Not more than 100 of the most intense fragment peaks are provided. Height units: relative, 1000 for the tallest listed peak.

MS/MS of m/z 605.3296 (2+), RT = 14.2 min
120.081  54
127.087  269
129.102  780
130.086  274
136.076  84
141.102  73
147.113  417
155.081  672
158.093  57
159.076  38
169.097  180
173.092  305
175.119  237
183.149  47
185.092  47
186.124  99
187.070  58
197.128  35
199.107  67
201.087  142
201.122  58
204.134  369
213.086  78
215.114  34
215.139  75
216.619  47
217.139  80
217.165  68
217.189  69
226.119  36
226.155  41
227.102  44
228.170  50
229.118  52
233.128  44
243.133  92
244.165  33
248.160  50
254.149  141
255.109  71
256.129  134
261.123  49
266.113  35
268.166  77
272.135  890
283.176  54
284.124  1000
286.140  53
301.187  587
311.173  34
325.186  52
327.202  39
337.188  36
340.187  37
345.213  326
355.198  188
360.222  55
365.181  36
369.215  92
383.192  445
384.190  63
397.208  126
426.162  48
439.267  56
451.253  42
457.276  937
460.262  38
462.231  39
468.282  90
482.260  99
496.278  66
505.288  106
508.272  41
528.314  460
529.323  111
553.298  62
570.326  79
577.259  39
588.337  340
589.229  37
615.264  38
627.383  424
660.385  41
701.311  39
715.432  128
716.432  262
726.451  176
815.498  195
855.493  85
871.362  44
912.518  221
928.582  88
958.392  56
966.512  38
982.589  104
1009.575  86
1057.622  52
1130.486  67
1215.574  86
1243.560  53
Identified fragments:
147.113,y1+
204.134,y2+
360.222,y3+
457.276,y4+
528.314,y5+
627.383,y6+
726.451,y7+
855.493,y8+
912.518,y9+
1009.575,y10+
505.288,y10++
201.087,b2+
129.102,y1-H2O+
130.086,y1-NH3+
186.124,y2-H2O+
439.267,y4-H2O+
496.278,y10-H2O++
173.092,a2+
266.113,internal-EPG-H2O
268.166,internal-VAP
284.124,internal-EPG
286.140,internal-GEV
311.173,internal-PK(+27.99)G
325.186,internal-APK(+27.99)
383.192,internal-PGEV
482.260,internal-PGEVV
553.298,internal-PGEVVA
Candidate sequences:
  AEPGEVVAPK(+27.99)GK | 90%
Modifications: formylation on K10 | Explained intensity: 47% | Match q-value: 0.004 | Protein's organism: Mus musculus | Order not fixed by the main ion series: A1-E2

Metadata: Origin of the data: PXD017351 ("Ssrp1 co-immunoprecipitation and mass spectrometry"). Organism of origin: Mus musculus. Sample details: strain: E14 embryonic stem cells; material: cells; treatment: bait: 3HA-Ssrp1; extract: anti-HA immunoprecipitation. Proteolytic enzyme: trypsin. Spectra were acquired by HCD fragmentation; the instrument was Q Exactive.